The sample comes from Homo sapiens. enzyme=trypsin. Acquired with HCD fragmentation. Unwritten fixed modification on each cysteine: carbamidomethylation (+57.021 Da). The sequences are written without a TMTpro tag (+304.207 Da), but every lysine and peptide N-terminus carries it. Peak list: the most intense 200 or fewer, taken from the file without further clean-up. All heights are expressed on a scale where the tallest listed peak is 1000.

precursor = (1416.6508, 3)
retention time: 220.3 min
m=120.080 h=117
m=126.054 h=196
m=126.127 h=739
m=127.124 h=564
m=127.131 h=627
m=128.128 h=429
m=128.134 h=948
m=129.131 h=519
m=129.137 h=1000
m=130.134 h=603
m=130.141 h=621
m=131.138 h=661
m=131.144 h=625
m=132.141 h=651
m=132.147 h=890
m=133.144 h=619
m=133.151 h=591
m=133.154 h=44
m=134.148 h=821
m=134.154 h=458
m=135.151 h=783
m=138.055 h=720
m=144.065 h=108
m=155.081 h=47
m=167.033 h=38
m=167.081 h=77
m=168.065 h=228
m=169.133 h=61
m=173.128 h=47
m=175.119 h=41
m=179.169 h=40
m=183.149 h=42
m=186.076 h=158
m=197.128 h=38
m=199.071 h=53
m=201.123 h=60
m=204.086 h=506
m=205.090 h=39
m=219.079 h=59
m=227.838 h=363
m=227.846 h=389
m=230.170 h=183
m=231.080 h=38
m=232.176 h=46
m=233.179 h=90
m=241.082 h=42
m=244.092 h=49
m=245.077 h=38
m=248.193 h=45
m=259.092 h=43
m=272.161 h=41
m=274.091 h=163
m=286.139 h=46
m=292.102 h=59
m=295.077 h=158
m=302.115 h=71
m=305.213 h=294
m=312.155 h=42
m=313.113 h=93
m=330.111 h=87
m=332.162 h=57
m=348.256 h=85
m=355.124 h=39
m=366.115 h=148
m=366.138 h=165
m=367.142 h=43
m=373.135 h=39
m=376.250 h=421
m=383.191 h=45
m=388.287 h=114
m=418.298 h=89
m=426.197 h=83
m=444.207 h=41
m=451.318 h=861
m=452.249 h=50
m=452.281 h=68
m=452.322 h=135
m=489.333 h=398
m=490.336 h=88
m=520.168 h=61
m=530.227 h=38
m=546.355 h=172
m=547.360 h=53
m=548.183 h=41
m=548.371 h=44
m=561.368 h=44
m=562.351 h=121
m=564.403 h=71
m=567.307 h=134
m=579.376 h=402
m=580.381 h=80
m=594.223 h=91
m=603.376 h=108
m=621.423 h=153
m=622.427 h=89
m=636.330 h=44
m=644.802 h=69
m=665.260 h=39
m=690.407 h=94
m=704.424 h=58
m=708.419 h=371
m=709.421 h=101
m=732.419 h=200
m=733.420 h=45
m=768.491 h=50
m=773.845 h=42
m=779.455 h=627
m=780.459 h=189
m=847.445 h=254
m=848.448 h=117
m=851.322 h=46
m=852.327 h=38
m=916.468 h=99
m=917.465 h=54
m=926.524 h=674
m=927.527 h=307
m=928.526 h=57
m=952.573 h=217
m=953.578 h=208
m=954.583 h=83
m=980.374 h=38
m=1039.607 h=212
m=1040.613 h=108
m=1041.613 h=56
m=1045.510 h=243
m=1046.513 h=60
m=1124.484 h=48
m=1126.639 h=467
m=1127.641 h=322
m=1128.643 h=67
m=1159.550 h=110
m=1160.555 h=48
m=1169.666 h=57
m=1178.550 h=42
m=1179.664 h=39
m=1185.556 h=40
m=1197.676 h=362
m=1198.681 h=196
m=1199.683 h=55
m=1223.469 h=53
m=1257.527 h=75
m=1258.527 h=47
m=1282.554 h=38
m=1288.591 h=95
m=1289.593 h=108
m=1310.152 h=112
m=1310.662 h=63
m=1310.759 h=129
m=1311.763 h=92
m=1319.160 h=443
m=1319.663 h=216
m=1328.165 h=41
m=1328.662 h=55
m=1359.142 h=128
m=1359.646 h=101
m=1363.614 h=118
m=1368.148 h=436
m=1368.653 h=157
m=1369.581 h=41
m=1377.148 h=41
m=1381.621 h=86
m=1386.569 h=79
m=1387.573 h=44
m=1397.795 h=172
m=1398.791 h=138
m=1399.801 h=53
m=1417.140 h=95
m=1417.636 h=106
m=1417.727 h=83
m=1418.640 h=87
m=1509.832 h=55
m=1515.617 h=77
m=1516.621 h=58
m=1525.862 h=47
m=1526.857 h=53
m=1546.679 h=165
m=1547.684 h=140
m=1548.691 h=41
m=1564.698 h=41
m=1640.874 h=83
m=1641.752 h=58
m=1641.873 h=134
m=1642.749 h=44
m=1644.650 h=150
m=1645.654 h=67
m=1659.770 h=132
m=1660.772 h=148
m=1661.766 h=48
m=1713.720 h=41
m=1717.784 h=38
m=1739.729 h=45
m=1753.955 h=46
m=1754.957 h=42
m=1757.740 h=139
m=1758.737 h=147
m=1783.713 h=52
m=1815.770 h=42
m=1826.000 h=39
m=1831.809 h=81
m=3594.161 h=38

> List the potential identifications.
ALGGEDS[+79.9663]ENEEELGDEAM[+15.9949]M[+15.9949]ALDQSLASLFAEQK
Match confidence: confident

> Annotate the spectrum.
120.080 is F immonium; 126.127 is reporter ion; 127.124 is reporter ion; 127.131 is reporter ion; 128.128 is reporter ion; 128.134 is reporter ion; 129.131 is reporter ion; 129.137 is reporter ion; 130.134 is reporter ion; 130.141 is reporter ion; 131.138 is reporter ion; 131.144 is reporter ion; 132.141 is reporter ion; 132.147 is reporter ion; 133.144 is reporter ion; 133.151 is reporter ion; 133.154 is reporter ion; 134.148 is reporter ion; 134.154 is reporter ion; 135.151 is reporter ion; 173.128 is internal SL-CO; 201.123 is internal SL; 219.079 is internal AM[+15.9949]; 241.082 is internal EE-H2O; 244.092 is internal EN; 245.077 is internal ED; 259.092 is internal EE; 272.161 is internal SLA; 286.139 is internal LGD; 295.077 is internal M[+15.9949]M[+15.9949]; 305.213 is tag ion; 332.162 is internal M[+15.9949]AL; 348.256 is a1; 355.124 is internal ENE-H2O; 366.115 is internal AM[+15.9949]M[+15.9949]; 373.135 is internal ENE; 376.250 is b1; 444.207 is internal LDQS; 451.318 is y1; 452.322 is y1 isotope; 489.333 is b2; 490.336 is b2 isotope; 546.355 is b3; 547.360 is b3 isotope; 561.368 is y2-H2O; 562.351 is y2-NH3; 579.376 is y2; 580.381 is y2 isotope; 603.376 is b4; 690.407 is y3-H2O; 704.424 is a5; 708.419 is y3; 709.421 is y3 isotope; 732.419 is b5; 733.420 is b5 isotope; 779.455 is y4; 780.459 is y4 isotope; 847.445 is b6; 848.448 is b6 isotope; 916.468 is b7-H3PO4; 917.465 is b7-H3PO4 isotope; 926.524 is y5; 927.527 is y5 isotope; 928.526 is y5 2nd isotope; 1039.607 is y6; 1040.613 is y6 isotope; 1041.613 is y6 2nd isotope; 1045.510 is b8-H3PO4; 1046.513 is b8-H3PO4 isotope; 1126.639 is y7; 1127.641 is y7 isotope; 1128.643 is y7 2nd isotope; 1159.550 is b9-H3PO4; 1160.555 is b9-H3PO4 isotope; 1179.664 is y8-H2O; 1197.676 is y8; 1198.681 is y8 isotope; 1199.683 is y8 2nd isotope; 1257.527 is b9; 1258.527 is b9 isotope; 1288.591 is b10-H3PO4; 1289.593 is b10-H3PO4 isotope; 1310.759 is y9; 1311.763 is y9 isotope; 1386.569 is b10; 1387.573 is b10 isotope; 1397.795 is y10; 1398.791 is y10 isotope; 1399.801 is y10 2nd isotope; 1515.617 is b11; 1516.621 is b11 isotope; 1525.862 is y11; 1526.857 is y11 isotope; 1546.679 is b12-H3PO4; 1547.684 is b12-H3PO4 isotope; 1548.691 is b12-H3PO4 2nd isotope; 1640.874 is y12; 1641.873 is y12 isotope; 1644.650 is b12; 1645.654 is b12 isotope; 1659.770 is b13-H3PO4; 1660.772 is b13-H3PO4 isotope; 1661.766 is b13-H3PO4 2nd isotope; 1739.729 is b13-H2O; 1753.955 is y13; 1754.957 is y13 isotope; 1757.740 is b13; 1758.737 is b13 isotope; 1831.809 is b15-H3PO4

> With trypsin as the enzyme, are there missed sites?
No, none.

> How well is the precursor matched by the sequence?
The mass error is -0.1 ppm, as the calculated m/z is 1416.6509.

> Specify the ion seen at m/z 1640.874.
What appears at m/z 1640.874 is y12, namely the last 12 residues (DQSLASLFAEQK), charge 1+.